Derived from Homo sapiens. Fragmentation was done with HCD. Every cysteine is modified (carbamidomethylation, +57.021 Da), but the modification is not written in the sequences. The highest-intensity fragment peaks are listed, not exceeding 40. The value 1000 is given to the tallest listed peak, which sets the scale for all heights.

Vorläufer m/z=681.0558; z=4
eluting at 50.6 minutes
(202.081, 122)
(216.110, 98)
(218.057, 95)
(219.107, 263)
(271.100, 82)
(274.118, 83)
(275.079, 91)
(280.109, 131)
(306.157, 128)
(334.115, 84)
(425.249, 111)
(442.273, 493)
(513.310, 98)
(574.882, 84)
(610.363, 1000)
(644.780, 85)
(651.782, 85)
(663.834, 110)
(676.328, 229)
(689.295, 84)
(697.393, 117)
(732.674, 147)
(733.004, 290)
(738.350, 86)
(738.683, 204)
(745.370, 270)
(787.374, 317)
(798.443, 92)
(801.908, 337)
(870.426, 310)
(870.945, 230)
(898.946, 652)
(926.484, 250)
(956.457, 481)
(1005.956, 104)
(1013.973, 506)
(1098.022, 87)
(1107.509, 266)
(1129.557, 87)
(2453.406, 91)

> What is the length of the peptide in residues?
It contains 24 residues.

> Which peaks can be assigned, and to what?
y4 442.273
y5 +A 513.310
y6 +P 610.363
y7 +S 697.393
y8 +T 798.443
y12(2+) 663.834
y13(2+) +Y 745.370
y14(2+) +L 801.908
y15(2+) +H 870.426
y16(2+) +G 898.946
y17(2+) +N[Deamidated] 956.457
y18(2+) +D 1013.973
y18(3+) 676.328
y19(3+) +W 738.350
y20(3+) +F 787.374
b3 +SGG 202.081
y4-NH3 425.249
y19-H2O(2+) 1098.022
int(GC) 218.057
int(GGC) 275.079
y19(3+)+i 738.683

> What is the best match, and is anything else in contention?
SGGCFWDN[Deamidated]GHLYREDQTSPAPGLR 99%

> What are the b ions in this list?
b3.

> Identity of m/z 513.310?
m/z: 513.310 | Ion: y5 | Description: the last 5 residues (APGLR), charge 1+

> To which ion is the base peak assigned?
The m/z 610.363 peak is y6, meaning the last 6 residues (PAPGLR), charge 1+.